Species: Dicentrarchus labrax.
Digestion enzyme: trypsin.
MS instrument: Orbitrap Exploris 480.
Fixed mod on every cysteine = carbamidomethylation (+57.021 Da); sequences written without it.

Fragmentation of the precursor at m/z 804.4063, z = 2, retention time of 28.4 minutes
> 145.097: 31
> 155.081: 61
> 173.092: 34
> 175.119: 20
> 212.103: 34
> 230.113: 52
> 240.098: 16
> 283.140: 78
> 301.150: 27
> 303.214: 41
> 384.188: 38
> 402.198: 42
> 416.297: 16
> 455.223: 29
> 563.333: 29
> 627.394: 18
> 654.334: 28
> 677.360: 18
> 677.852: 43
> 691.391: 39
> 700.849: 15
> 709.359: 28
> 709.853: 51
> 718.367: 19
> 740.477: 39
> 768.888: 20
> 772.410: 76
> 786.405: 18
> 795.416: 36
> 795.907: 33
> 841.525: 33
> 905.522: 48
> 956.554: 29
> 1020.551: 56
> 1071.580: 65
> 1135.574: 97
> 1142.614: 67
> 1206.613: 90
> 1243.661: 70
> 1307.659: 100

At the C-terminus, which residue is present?
Residue: lysine (K).

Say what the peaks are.
mz,ion
303.214,y2 +RK
416.297,y3 +I
563.333,y4 +M[Oxidation]
691.391,y5 +Q
905.522,y7 +TL
1020.551,y8 +D
1135.574,y9 +D
1206.613,y10 +A
1307.659,y11 +T
654.334,y11²⁺
718.367,y12²⁺ +Q
768.888,y13²⁺ +T
173.092,b2 +AT
301.150,b3 +Q
402.198,b4 +T
627.394,y5-CH4SO
740.477,y6-CH4SO
841.525,y7-CH4SO
956.554,y8-CH4SO
1071.580,y9-CH4SO
1142.614,y10-CH4SO
1243.661,y11-CH4SO
709.359,y12-H2O²⁺
709.853,y12-NH3²⁺
155.081,b2-H2O
283.140,b3-H2O
384.188,b4-H2O
455.223,b5-H2O
145.097,a2
772.410,precursor-CH4SO²⁺
212.103,int. TQ-H2O
230.113,int. TQ

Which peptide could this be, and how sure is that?
1) ATQTADDTLQM[Oxidation]IRK, 99%

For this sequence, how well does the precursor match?
The mass error is -0.3 ppm, as the calculated m/z is 804.4065.